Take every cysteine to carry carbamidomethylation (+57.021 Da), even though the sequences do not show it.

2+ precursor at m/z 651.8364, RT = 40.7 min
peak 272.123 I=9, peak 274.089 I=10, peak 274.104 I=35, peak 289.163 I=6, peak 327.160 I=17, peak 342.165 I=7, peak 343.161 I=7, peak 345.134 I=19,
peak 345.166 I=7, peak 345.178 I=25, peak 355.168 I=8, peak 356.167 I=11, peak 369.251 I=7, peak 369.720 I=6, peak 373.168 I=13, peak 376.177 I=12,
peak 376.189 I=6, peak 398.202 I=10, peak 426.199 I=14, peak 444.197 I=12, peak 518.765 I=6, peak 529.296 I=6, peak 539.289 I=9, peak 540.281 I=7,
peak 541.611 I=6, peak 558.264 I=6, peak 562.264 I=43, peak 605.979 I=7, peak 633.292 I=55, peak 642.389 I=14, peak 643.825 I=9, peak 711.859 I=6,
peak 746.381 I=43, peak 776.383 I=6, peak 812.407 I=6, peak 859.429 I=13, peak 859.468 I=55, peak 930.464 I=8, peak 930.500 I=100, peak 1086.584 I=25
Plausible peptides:
* TDGVALIAWDGGK	0.99
Modifications: none | Monoisotopic mass: 1301.6616 Da | Error: -2.5 ppm | Matched intensity: 67% | Bond coverage: 8 of 12 | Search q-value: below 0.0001 | Protein match: Universal stress protein family (CCNA_01519, A0A0H3C898) | Protein's organism: Caulobacter vibrioides
Peak labels: 272.123 is internal DGV, 274.104 is b3, 343.161 is internal DGVA, 345.178 is a4, 369.251 is internal ALIA, 373.168 is b4, 376.177 is y4, 426.199 is b5-H2O, 539.289 is b6-H2O, 562.264 is y5, 633.292 is y6, 746.381 is y7, 859.468 is y8, 930.500 is y9, 1086.584 is y11

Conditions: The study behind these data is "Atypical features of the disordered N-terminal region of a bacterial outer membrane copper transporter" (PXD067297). The sample originates from Caulobacter vibrioides NA1000. Conditions of this sample: strain: NA1000; medium: PYE. The protease used was trypsin. The mass spectrometer used for acquisition was timsTOF Pro.